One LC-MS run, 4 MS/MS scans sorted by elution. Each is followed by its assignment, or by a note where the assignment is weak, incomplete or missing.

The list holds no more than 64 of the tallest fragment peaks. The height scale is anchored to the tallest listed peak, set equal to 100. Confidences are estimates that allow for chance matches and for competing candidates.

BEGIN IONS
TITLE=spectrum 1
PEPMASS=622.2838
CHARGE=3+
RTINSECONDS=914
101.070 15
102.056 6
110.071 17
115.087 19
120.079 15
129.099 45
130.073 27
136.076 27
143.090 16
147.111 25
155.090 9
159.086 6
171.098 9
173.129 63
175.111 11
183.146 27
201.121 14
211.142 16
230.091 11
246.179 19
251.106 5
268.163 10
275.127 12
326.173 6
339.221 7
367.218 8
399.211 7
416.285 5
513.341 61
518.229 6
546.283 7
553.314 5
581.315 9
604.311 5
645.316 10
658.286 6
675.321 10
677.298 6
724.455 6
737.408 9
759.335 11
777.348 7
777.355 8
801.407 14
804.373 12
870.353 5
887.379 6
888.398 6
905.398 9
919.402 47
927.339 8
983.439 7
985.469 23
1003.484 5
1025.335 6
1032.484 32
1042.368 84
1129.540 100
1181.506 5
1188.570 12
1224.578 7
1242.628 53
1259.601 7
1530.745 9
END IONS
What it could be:
* AANDSFAANW[Oxidation]GVM[Oxidation]VSHR [40%]
Marked peaks:
110.071 → imm(H)
115.087 → a2+
120.079 → imm(F)
399.211 → y3+
581.315 → y5-CH4SO+
645.316 → y5+
677.298 → b7+
737.408 → y7-CH4SO+
801.407 → y7+
888.398 → y16-H2O++
985.469 → y8-H2O+
1003.484 → y8+
1188.570 → y10+
1259.601 → y11+

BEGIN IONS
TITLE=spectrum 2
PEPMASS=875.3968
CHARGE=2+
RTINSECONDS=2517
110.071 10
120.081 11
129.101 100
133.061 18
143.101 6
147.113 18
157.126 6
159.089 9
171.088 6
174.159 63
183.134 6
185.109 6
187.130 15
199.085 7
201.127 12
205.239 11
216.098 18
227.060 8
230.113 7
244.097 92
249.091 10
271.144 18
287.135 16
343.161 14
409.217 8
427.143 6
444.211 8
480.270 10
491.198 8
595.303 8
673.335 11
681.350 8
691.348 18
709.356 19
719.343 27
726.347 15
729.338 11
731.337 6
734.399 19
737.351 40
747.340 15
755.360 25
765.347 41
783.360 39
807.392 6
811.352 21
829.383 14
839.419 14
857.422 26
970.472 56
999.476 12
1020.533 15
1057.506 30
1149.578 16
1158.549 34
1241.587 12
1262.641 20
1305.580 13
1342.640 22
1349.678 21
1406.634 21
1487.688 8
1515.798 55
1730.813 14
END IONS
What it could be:
* DQVTM[Oxidation]TSPFMDAYVK with an M+1 precursor [99%]
Marked peaks:
120.081 → imm(F)
129.101 → y1-H2O+
147.113 → y1+
216.098 → a2+
244.097 → b2+
343.161 → b3+
444.211 → b4+
491.198 → int PFMD
595.303 → y5+
726.347 → y6+
970.472 → y8+
1057.506 → y9+
1158.549 → y10+
1241.587 → y11-CH4SO+
1305.580 → y11+
1342.640 → y12-CH4SO+
1406.634 → y12+
1487.688 → y13-H2O+

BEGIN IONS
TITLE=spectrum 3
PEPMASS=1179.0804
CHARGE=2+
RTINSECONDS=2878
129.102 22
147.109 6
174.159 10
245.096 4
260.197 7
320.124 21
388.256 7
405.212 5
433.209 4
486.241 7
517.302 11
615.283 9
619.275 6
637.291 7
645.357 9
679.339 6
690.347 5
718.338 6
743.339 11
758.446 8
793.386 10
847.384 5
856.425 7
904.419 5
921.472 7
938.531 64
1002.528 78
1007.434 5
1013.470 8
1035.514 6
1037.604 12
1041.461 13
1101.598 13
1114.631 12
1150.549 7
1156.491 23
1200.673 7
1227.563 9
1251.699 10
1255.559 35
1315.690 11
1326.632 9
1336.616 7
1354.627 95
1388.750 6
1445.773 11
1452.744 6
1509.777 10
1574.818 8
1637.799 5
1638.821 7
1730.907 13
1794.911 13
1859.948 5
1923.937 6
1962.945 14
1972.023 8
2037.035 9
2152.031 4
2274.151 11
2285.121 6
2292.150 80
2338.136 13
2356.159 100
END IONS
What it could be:
* GFDIEGVEGHDVVPM[Oxidation]LQEQIK with an M+1 precursor [85%]
* GFDIEGVEGHDVVP[Oxidation]MLQEQIK with an M+1 precursor [15%]
Positional isomers that this scan does not fully resolve.
Marked peaks, assuming the first:
129.102 → y1-H2O+
245.096 → int PM[Oxidation]
260.197 → y2+
320.124 → b3+
388.256 → y3+
405.212 → a4+
433.209 → b4+
486.241 → int PM[Oxidation]LQ
517.302 → y4+
615.283 → int PM[Oxidation]LQE
619.275 → b6+
645.357 → y5+
690.347 → a7+
718.338 → b7+
743.339 → int PM[Oxidation]LQEQ
758.446 → y6+
847.384 → b8+
938.531 → y8-CH4SO+
1002.528 → y8+
1013.470 → a10+
1037.604 → y9-CH4SO+
1041.461 → b10+
1101.598 → y9+
1156.491 → b11+
1200.673 → y10+
1227.563 → a12+
1251.699 → y11-CH4SO+
1255.559 → b12+
1315.690 → y11+
1326.632 → a13+
1336.616 → b13-H2O+
1354.627 → b13+
1388.750 → y12-CH4SO+
1445.773 → y13-CH4SO+
1452.744 → y12+
1509.777 → y13+
1574.818 → y14-CH4SO+
1638.821 → y14+
1730.907 → y16-CH4SO+
1794.911 → y16+
1859.948 → y17-CH4SO+
1923.937 → y17+
2037.035 → y18+
2152.031 → y19+
2356.159 → p+

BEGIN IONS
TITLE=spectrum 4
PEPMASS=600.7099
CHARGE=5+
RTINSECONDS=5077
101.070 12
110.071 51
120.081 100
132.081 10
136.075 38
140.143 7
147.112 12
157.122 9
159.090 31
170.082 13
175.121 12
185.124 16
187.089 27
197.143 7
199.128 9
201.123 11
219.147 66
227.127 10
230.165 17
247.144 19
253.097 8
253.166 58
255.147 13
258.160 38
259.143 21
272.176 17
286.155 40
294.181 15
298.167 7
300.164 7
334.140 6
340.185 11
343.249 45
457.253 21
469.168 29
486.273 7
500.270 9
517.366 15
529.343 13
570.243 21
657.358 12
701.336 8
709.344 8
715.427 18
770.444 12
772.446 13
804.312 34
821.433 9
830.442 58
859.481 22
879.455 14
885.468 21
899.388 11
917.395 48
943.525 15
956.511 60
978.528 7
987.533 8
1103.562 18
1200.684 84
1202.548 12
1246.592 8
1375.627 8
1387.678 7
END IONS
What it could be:
* VWLSFTHDTDILNYLTTVGLFDDGKK with an M+1 precursor [90%]
Marked peaks:
110.071 → imm(H)
120.081 → imm(F)
136.075 → imm(Y)
147.112 → y1+
159.090 → imm(W)
258.160 → a2+
286.155 → b2+
469.168 → int HDTD
486.273 → b4+
709.344 → y6+
879.455 → y8+
956.511 → y17++
978.528 → y9+
1202.548 → b10+

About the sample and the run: Proteins were cut into peptides with trypsin.